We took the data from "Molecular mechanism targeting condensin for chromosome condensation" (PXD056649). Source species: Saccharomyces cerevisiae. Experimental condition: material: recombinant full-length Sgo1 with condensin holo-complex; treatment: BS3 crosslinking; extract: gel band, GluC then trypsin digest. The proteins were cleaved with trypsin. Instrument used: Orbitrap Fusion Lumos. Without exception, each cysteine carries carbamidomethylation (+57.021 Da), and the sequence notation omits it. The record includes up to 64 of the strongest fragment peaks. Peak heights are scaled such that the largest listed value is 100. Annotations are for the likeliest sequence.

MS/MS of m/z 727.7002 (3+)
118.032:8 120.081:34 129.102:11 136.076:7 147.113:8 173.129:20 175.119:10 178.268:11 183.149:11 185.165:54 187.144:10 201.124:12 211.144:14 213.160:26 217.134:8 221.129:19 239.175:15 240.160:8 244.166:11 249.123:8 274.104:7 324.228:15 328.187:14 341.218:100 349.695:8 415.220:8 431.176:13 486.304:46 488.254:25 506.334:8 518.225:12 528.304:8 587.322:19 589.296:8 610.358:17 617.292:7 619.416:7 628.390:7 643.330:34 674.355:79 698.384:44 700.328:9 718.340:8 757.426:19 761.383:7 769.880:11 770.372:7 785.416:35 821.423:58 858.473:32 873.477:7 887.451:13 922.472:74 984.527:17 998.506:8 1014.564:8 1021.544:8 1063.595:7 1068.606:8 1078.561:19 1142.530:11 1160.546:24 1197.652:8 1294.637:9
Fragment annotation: 120.081 [immonium F] | 129.102 [y(1)-18] | 147.113 [y(1)] | 173.129 [internal SL-28] | 185.165 [a(2)] | 201.124 [internal SL] | 213.160 [b(2)] | 221.129 [internal TF-28] | 244.166 [y(2)] | 249.123 [internal TF] | 274.104 [internal SEG] | 328.187 [b(3)] | 341.218 [y(3)] | 415.220 [b(4)] | 431.176 [internal DSLD] | 488.254 [y(4)] | 518.225 [internal PFSEG] | 528.304 [b(5)] | 587.322 [y(5)] | 610.358 [y(6)-64] | 617.292 [internal PFSEGV] | 643.330 [b(6)] | 674.355 [y(6)] | 757.426 [y(7)-64] | 769.880 [y(14)(2+)] | 821.423 [y(7)] | 858.473 [y(8)-64] | 887.451 [b(8)] | 922.472 [y(8)] | 1014.564 [y(10)-64] | 1021.544 [y(9)] | 1078.561 [y(10)] | 1142.530 [b(11)-18] | 1160.546 [b(11)] | 1294.637 [y(12)]
Sequences that fit:
  LVDSLDPFSEGVTFSVM(+15.99)PPK (99%)
Mods: oxidation on M17
Theoretical neutral mass: 2180.0711 Da
Precursor error: +3.5 ppm
Share of listed intensity explained: 69%
Cleavages seen: 16 of 19
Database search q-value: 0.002
Protein's organism: Saccharomyces cerevisiae
Measured neutral mass: 2180.079 Da
Cleavage: one end was not made by the enzyme
Order not fixed by the main ion series: L1-V2, P7-F8, S9-E10